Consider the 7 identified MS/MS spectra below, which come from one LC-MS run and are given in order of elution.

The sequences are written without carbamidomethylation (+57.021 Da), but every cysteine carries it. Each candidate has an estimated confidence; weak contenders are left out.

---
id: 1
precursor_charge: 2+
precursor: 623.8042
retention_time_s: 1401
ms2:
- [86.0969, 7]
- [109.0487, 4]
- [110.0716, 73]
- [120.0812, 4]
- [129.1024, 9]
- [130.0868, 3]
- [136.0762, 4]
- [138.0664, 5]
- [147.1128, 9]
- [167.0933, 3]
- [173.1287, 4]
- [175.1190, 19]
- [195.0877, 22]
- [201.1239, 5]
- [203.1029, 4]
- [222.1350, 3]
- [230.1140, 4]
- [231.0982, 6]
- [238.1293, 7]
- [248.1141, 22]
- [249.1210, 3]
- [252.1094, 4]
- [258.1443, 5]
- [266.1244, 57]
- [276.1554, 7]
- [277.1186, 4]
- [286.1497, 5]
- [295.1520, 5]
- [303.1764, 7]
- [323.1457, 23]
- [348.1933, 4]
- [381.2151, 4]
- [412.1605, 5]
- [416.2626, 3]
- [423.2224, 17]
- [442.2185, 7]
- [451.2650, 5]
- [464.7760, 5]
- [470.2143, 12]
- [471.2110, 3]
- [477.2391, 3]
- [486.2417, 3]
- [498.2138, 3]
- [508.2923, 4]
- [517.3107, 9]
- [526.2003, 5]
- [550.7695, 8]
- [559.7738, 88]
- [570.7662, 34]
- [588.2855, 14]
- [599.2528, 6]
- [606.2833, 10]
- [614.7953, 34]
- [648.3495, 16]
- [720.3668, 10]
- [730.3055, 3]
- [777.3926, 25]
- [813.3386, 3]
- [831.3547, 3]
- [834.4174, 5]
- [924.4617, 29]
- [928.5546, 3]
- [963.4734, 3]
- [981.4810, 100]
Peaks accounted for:
86.10  imm. L/I
110.07  imm. H
120.08  imm. F
167.09  int(GH-CO)
175.12  y1+
195.09  int(GH)
238.13  a3+
248.11  b3-H2O+
249.12  int(FE-CO)
252.11  int(GHG)
266.12  b3+
277.12  int(FE)
286.15  y2-NH3+
295.15  a4+
303.18  y2+
323.15  b4+
416.26  y3+
442.22  a5+
470.21  b5+
517.31  y4+
550.77  y9-H2O++
559.77  y9++
588.29  y10++
599.25  b6+
614.80  prec-H2O++
648.35  y5+
777.39  y6+
813.34  b8-H2O+
924.46  y7+
963.47  y8-H2O+
981.48  y8+
Proposed peptides:
1. AGHGFEMTIQR [99%]
Precursor error: +1.1 ppm; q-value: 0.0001; Measured neutral mass: 1245.594 Da

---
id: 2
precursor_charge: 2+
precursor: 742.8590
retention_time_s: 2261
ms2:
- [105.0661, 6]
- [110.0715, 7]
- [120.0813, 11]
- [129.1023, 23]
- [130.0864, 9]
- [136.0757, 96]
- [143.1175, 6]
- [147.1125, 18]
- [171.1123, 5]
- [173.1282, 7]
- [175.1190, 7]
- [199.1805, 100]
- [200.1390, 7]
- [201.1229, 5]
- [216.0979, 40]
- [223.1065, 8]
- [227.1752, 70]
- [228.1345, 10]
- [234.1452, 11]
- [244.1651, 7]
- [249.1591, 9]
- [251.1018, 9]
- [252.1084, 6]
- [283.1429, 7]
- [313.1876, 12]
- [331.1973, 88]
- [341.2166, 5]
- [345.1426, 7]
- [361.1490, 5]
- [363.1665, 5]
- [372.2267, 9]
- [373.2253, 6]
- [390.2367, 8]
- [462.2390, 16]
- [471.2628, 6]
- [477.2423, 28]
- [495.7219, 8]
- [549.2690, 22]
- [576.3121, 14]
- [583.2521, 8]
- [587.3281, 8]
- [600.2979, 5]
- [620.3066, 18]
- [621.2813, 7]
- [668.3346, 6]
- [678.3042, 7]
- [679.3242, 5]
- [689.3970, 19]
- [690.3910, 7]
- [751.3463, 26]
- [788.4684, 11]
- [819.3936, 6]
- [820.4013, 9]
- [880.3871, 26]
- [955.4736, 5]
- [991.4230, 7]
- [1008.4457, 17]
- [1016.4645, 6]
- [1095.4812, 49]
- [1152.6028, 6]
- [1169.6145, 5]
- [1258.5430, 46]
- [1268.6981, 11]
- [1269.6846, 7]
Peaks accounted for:
129.10  y1-H2O+
130.09  y1-NH3+
136.08  imm. Y
147.11  y1+
199.18  a2+
216.10  int(SQ)
223.11  int(YS-CO)
227.18  b2+
234.15  y2+
251.10  int(YS)
313.19  y3-H2O+
331.20  y3+
345.14  int(SQE)
372.23  b3-H2O+
390.24  b3+
462.24  y4+
495.72  y9-H2O++
549.27  y5+
620.31  y6+
751.35  y7+
880.39  y8+
991.42  y9-NH3+
1008.45  y9+
1095.48  y10+
1258.54  y11+
Proposed peptides:
1. LLYSQEMASMPSK [99%]
Precursor error: -1.1 ppm; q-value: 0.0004; Measured neutral mass: 1483.703 Da

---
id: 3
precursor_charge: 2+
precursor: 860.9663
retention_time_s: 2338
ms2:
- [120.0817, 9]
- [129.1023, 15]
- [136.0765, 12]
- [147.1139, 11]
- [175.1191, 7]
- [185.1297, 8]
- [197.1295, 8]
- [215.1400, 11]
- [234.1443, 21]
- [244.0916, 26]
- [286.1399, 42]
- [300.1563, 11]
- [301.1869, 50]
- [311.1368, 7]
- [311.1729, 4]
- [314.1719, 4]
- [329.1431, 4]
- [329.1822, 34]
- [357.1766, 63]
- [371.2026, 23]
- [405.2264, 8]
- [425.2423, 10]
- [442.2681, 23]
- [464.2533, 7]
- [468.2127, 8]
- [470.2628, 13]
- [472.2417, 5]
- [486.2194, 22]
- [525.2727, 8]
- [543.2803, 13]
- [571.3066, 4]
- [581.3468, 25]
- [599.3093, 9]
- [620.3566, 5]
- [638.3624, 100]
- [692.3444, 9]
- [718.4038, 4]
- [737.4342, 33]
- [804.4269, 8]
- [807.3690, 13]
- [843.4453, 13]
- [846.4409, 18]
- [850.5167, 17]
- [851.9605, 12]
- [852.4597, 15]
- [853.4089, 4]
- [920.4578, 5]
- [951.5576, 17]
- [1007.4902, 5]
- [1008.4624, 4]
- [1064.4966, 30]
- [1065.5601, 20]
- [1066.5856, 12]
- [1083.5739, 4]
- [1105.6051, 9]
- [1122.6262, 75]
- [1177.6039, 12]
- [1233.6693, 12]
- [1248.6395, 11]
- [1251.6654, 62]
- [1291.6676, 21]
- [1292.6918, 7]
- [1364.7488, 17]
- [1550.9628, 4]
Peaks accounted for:
129.10  y1-H2O+
147.11  y1+
185.13  int(AL)
197.13  int(TL-H2O)
215.14  int(TL)
234.14  y2+
244.09  int(GDA)
286.14  b3+
300.16  int(DAL)
314.17  int(ALE)
329.18  a4+
357.18  b4+
371.20  y3+
405.23  int(GPLH)
442.27  a5+
470.26  b5+
571.31  a6+
581.35  y5+
599.31  b6+
620.36  y6-H2O+
638.36  y6+
718.40  y14++
737.43  y7+
804.43  y16++
850.52  y8+
851.96  prec-H2O++
852.46  prec-NH3++
853.41  b9-H2O+
951.56  y9+
1065.56  b11-H2O+
1083.57  b11+
1105.61  y11-NH3+
1122.63  y11+
1233.67  y12-H2O+
1251.67  y12+
1364.75  y13+
Proposed peptides:
1. IGDALEGNTLVGPLHSK [99%]
Precursor error: +1.5 ppm; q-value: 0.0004; Measured neutral mass: 1719.918 Da

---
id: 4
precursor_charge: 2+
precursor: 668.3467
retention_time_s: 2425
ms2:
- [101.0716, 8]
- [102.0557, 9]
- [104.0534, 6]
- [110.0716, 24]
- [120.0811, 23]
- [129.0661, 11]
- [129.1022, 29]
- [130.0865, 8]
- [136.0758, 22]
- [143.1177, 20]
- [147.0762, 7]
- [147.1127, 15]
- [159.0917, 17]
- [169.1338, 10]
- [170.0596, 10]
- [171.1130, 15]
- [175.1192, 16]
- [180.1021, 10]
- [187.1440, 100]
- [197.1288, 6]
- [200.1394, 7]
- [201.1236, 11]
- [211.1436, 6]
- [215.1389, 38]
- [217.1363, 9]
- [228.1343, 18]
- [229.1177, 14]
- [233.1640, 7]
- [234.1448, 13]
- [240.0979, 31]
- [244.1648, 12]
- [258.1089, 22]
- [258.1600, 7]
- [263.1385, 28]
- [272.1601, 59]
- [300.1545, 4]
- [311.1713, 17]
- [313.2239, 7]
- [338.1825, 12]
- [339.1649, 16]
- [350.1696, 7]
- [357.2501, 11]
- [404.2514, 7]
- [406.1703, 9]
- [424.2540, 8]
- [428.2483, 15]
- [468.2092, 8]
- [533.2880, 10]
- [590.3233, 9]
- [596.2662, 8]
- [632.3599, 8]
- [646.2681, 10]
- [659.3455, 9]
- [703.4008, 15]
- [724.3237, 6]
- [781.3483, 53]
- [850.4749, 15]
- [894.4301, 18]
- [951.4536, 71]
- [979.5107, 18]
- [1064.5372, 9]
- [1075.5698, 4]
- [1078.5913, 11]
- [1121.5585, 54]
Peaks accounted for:
101.07  imm. Q
102.06  imm. E
136.08  imm. Y
143.12  int(LG-CO)
171.11  int(LG)
175.12  y1+
187.14  a2+
197.13  b2-H2O+
215.14  b2+
228.13  int(GLG)
240.10  int(QE-H2O)
244.16  a3+
258.11  int(QE)
272.16  b3+
338.18  y2+
424.25  b5-H2O+
596.27  y4+
659.35  prec-H2O++
724.32  y5+
781.35  y6+
894.43  y7+
951.45  y8+
1064.54  y9+
1121.56  y10+
Proposed peptides:
1. TLGLGLGQEEYR [99%]
Precursor error: -3.1 ppm; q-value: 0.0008; Measured neutral mass: 1334.679 Da

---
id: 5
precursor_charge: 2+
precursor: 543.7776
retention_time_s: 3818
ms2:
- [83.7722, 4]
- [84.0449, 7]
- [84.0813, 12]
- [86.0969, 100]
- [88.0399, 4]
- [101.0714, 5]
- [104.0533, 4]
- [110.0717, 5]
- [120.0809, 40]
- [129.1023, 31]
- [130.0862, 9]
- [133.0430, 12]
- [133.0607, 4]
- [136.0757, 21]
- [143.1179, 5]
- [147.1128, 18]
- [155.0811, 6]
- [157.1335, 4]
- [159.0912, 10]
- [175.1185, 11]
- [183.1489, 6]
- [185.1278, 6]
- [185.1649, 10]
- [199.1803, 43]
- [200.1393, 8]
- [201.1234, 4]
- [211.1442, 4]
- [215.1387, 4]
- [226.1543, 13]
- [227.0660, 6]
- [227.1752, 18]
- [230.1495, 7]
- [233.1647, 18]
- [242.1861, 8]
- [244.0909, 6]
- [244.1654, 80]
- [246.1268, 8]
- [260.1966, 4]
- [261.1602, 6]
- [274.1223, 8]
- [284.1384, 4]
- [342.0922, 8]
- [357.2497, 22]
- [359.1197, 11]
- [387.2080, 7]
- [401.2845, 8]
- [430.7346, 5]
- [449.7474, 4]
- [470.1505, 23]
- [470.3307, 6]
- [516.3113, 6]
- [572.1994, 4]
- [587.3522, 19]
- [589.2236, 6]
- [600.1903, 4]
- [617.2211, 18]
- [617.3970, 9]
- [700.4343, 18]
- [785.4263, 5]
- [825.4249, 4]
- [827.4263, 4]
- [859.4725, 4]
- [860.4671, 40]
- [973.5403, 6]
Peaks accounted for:
84.04  a1+
84.08  imm. K-NH3
86.10  imm. L/I
88.04  imm. D
101.07  imm. Q
120.08  imm. F
129.10  y1-H2O+
130.09  y1-NH3+
147.11  y1+
183.15  int(LP-CO)
211.14  int(LP)
226.15  y2-H2O+
227.07  b2+
233.16  int(FL-CO)
244.09  int(DQ)
244.17  y2+
261.16  int(FL)
342.09  b3+
357.25  y3+
359.12  int(DDQ)
470.15  b4+
470.33  y4+
589.22  a5+
600.19  b5-NH3+
617.22  b5+
617.40  y5+
Proposed peptides:
1. (-17.03)-QDDQFLLPK [99%]
Precursor error: +1.2 ppm; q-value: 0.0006; Measured neutral mass: 1085.541 Da
Further peaks fit a co-eluting peptide: ILCLADIIR/2 at m/z 543.82, with y1+ 175.12, b2+ 227.18, b3+ 387.21, y3+ 401.28, y4+ 516.31, y5+ 587.35, y6+ 700.43, y7+ 860.47

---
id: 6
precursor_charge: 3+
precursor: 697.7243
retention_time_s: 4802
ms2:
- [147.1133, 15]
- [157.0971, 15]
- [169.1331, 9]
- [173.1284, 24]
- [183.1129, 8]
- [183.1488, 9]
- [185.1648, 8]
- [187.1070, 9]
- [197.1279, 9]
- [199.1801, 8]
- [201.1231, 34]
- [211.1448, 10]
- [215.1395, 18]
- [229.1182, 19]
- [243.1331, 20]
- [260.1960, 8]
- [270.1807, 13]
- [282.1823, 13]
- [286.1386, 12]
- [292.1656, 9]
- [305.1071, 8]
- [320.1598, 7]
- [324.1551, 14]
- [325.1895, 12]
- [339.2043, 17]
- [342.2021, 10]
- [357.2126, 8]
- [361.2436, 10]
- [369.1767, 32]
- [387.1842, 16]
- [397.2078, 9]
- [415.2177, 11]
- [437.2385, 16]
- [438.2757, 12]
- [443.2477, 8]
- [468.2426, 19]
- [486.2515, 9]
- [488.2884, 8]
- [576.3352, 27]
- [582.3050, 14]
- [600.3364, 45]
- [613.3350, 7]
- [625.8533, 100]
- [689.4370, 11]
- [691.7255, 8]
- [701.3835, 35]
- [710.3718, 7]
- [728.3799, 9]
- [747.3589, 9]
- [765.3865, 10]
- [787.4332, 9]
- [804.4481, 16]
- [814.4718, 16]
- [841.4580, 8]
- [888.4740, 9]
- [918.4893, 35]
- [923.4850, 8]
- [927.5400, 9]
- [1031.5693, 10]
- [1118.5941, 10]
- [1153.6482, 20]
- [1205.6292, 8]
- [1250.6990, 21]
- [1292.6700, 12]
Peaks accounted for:
147.11  y1+
286.14  b3+
324.16  int(PPE)
339.20  int(PLQ)
342.20  int(VIE)
369.18  b4-H2O+
387.18  b4+
415.22  int(DVTV)
437.24  int(ELPP)
443.25  int(TVIE)
468.24  b5-H2O+
486.25  b5+
600.34  y5+
625.85  y11++
691.73  prec-H2O+++
701.38  y6+
710.37  b7-H2O+
728.38  b7+
814.47  y7+
841.46  b8+
927.54  y8+
1153.65  y10+
1250.70  y11+
Proposed peptides:
1. ADVTVIELPPEIITPLQDK [99%]
Precursor error: -0.0 ppm; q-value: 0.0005; Measured neutral mass: 2090.151 Da

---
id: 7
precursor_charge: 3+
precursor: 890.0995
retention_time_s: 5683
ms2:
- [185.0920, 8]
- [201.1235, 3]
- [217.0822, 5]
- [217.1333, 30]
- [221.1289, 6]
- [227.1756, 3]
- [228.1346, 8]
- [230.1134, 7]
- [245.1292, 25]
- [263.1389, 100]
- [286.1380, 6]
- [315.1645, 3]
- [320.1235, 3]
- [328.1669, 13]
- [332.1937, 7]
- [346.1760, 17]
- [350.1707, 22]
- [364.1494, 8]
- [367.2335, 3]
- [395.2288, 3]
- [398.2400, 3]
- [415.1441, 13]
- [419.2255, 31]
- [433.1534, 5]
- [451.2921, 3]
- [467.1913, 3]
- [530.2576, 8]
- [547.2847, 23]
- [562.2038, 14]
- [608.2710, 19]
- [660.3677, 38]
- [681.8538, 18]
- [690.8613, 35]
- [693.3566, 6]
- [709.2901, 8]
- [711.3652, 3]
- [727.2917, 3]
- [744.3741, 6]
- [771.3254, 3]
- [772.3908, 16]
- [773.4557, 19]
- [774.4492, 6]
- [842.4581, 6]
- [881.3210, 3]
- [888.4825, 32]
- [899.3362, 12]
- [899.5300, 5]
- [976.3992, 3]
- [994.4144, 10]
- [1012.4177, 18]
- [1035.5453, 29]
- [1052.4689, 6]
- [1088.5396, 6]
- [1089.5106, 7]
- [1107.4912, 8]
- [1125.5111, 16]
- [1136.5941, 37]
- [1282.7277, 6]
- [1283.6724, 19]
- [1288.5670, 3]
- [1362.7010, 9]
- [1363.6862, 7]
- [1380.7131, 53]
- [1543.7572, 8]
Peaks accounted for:
201.12  y2-NH3+
217.08  b2+
217.13  int(PF-CO)
227.18  int(LL)
245.13  int(PF)
286.14  int(GDL)
315.16  y3-NH3+
320.12  int(FGD)
328.17  int(PFT-H2O)
332.19  y3+
346.18  int(PFT)
364.15  int(TDF)
415.14  b4-H2O+
419.23  y4+
433.15  b4+
467.19  int(DFFG)
530.26  y5-NH3+
547.28  y5+
562.20  b5-H2O+
608.27  int(PFTFD)
660.37  y6+
681.85  y12-H2O++
690.86  y12++
709.29  b6-H2O+
727.29  b6+
772.39  y13++
773.46  y7+
881.32  b8-H2O+
888.48  y8+
899.34  b8+
994.41  b9-H2O+
1012.42  b9+
1035.55  y9+
1107.49  b10-H2O+
1125.51  b10+
1136.59  y10+
1283.67  y11+
1288.57  b11+
1362.70  y12-H2O+
1363.69  y12-NH3+
1380.71  y12+
1543.76  y13+
Proposed peptides:
1. ESTDFFGDLLYPFTFDILQSNAK [99%]
Precursor error: +0.8 ppm; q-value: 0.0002; Measured neutral mass: 2667.277 Da

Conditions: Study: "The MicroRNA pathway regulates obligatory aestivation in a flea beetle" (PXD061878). The sample comes from Psylliodes chrysocephalus. Experimental condition: material: whole body, adult females (pool of 4). Protein cleavage by trypsin. Mass spectrometer Q Exactive, fragmentation HCD.